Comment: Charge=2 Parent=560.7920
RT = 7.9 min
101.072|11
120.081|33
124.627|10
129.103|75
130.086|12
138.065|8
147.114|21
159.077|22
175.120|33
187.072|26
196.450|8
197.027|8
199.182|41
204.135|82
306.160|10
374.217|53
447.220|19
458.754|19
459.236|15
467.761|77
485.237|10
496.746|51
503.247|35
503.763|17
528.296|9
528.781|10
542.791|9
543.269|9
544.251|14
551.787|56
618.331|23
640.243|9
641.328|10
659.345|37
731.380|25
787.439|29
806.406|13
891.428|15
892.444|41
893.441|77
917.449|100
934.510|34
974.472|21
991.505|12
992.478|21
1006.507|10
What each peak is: 147.11 y1, 204.14 y2, 503.25 y5, 659.35 y6, 787.44 y7, 934.51 y8, 467.76 y8^2, 187.07 b2, 618.33 b5, 917.45 b8, 459.24 b8^2, 974.47 b9, 129.10 y1-H2O, 130.09 y1-NH3, 485.24 y5-H2O, 641.33 y6-H2O, 458.75 y8-H2O^2, 159.08 a2, 551.79 precursor-H2O^2, 120.08 imm F
Rank 1: GEFKRPSDGK
Chance of being right: 0.99
Mods: none
Mass error: +1.9 ppm
Bond coverage: 6 of 9
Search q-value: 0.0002
Precursor neutral mass: 1119.569 Da

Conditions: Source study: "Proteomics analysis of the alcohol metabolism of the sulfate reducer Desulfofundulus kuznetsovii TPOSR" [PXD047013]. Sample species: Desulfofundulus sp. TPOSR. Sample details: strain: TPOSR (DSM 110707); genome: GCF_011393055.1; material: cells; treatment: lactate (20 mM) as electron donor; time: mid-exponential phase. The enzyme used for digestion was trypsin. Instrument: Orbitrap Exploris 480, HCD.